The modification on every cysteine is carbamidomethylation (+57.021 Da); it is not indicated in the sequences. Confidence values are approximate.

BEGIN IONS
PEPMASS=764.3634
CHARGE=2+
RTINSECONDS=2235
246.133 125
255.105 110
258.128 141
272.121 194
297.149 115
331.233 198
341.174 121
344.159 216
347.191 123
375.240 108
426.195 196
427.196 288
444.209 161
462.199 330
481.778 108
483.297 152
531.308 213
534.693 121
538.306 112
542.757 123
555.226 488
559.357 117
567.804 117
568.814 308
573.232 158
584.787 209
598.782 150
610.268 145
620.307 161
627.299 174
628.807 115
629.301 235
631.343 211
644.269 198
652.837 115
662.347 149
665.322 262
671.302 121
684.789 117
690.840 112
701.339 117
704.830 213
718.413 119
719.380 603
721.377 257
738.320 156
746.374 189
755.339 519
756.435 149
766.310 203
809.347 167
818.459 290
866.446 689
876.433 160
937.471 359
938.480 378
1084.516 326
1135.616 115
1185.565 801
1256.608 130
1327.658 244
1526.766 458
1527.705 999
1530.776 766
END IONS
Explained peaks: b(3)+ 272.121; y(3)+ 331.233; b(5)-H2O+ 426.195; b(5)+ 444.209; y(5)+ 531.308; y(10)++ 542.757; b(6)-H2O+ 573.232; y(12)++ 628.807; b(7)-H2O+ 644.269; y(6)+ 662.347; y(14)-H2O++ 690.840; y(7)+ 719.380; b(8)+ 809.347; y(8)+ 866.446; y(9)+ 937.471; y(9)+ M+1 938.480; y(10)+ 1084.516; y(11)+ 1185.565; y(12)+ 1256.608; y(13)+ 1327.658
Best candidate: EAAATM[Oxidation]AFGMEALAK
How sure: 0.99
Next best: none
Formula: C65H106N16O22S2
Explained intensity: 36%
Bonds covered: 10 of 14
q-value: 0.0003
Species: Caulobacter vibrioides
Measured neutral mass: 1526.712 Da

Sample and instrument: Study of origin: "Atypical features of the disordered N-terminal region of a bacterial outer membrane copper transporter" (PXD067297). Organism of origin: Caulobacter vibrioides NA1000. The sample: strain: NA1000; medium: PYE. Proteins were subjected to digestion with trypsin. The instrument in this experiment was timsTOF Pro.